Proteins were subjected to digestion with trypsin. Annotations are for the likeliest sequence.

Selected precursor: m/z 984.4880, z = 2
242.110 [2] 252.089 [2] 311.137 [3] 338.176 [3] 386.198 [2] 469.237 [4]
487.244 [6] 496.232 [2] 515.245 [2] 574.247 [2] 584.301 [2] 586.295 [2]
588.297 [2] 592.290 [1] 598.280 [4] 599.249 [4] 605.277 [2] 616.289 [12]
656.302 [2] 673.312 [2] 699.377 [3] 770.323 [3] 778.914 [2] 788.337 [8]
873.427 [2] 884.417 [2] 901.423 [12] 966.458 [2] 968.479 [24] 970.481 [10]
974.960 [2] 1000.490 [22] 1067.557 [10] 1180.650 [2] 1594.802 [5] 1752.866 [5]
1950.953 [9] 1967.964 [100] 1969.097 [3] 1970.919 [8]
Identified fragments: [(338.18, "y2+ +YR"), (586.30, "y4+ +TF"), (699.38, "y5+ +I"), (968.48, "y8+ +PGD"), (1067.56, "y9+ +V"), (1594.80, "y14+"), (1752.87, "y16+ +GT"), (487.24, "b5+"), (616.29, "b6+ +E"), (673.31, "b7+ +G"), (788.34, "b8+ +D"), (901.42, "b9+ +I"), (1000.49, "b10+ +V"), (469.24, "b5-H2O+"), (598.28, "b6-H2O+"), (770.32, "b8-H2O+"), (588.30, "a6+"), (873.43, "a9+"), (1967.96, "precursor+"), (311.14, "int(FY)"), (386.20, "int(NGTL)")]
Peptide call: TNGTLEGDIVPGDITFYR
Reliability: 0.99
Mods: none | Elemental formula: C87H134N22O30 | Calculated monoisotopic mass: 1966.9636 Da | Mass error: -1.1 ppm | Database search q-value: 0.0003 | Stretches of unproven order: T1-N2, G3-T4, P11-D13, T15-F16, Y17-R18